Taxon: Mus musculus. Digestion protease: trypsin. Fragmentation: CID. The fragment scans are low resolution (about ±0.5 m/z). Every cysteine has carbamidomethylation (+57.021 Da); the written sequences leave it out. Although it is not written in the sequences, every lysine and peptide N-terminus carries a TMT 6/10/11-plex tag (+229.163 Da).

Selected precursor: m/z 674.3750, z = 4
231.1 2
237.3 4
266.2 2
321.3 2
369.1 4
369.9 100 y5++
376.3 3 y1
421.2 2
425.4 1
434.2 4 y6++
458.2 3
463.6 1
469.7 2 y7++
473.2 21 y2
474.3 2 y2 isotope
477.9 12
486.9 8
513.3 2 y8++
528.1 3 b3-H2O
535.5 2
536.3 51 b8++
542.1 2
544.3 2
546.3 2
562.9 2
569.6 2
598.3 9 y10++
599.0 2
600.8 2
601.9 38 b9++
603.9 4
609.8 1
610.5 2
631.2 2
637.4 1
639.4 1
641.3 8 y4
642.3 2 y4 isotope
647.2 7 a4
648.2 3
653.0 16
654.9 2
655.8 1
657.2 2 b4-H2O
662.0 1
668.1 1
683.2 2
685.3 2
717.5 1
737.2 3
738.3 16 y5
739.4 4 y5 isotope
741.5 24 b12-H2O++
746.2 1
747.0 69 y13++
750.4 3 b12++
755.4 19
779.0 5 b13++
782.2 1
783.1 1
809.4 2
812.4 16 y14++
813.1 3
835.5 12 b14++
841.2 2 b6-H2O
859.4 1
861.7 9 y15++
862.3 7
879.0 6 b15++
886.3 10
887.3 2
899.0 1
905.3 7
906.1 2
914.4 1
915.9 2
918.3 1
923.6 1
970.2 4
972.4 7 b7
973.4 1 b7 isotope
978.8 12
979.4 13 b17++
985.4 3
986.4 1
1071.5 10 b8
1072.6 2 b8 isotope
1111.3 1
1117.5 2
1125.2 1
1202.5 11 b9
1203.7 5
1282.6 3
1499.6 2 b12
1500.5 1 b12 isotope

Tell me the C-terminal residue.
Lysine (K)

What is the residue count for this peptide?
22 residues in total.

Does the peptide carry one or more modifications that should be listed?
Nope.

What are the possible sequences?
QSTEPSIVMPSIGLSAEPPAPK
Posterior probability: 99%

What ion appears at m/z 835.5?
m/z: 835.5 | Ion: b14++ | Description: the first 14 residues (QSTEPSIVMPSIGL), charge 2+

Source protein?
Microtubule-associated protein 2 (Map2, P20357), residues 237 to 258.